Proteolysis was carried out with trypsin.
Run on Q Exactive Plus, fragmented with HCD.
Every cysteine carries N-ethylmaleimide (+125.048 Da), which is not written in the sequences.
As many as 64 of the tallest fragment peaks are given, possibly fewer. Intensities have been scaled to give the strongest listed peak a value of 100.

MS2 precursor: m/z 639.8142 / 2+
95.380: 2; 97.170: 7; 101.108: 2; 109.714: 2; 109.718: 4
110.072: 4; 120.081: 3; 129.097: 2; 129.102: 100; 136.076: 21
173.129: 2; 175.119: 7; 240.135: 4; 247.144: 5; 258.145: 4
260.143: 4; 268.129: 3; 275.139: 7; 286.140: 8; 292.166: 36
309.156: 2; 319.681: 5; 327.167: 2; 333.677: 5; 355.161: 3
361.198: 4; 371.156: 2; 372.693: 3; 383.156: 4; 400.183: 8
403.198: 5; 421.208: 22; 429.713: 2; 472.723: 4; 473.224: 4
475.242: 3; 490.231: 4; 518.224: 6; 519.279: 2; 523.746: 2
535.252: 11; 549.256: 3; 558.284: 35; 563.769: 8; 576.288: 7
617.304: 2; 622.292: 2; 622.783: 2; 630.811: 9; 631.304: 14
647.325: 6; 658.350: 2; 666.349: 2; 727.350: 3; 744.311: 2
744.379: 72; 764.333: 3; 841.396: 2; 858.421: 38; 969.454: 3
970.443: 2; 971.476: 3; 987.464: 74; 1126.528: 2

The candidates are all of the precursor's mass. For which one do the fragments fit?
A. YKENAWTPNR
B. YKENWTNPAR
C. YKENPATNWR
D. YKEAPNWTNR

C = YKENPATNWR.

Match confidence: 0.99
Peak assignments: [(101.108, "K immonium"), (136.076, "Y immonium"), (175.119, "y1"), (240.135, "int. KE-H2O"), (258.145, "int. KE"), (275.139, "b2-NH3"), (292.166, "b2"), (361.198, "y2"), (372.693, "y6++"), (403.198, "b3-H2O"), (421.208, "b3"), (429.713, "y7++"), (475.242, "y3"), (518.224, "b4-NH3"), (535.252, "b4"), (558.284, "y9++"), (576.288, "y4"), (630.811, "parent-H2O++"), (631.304, "parent-NH3++"), (647.325, "y5"), (727.350, "y6-NH3"), (744.379, "y6"), (841.396, "y7-NH3"), (858.421, "y7"), (969.454, "y8-H2O"), (970.443, "y8-NH3"), (987.464, "y8")]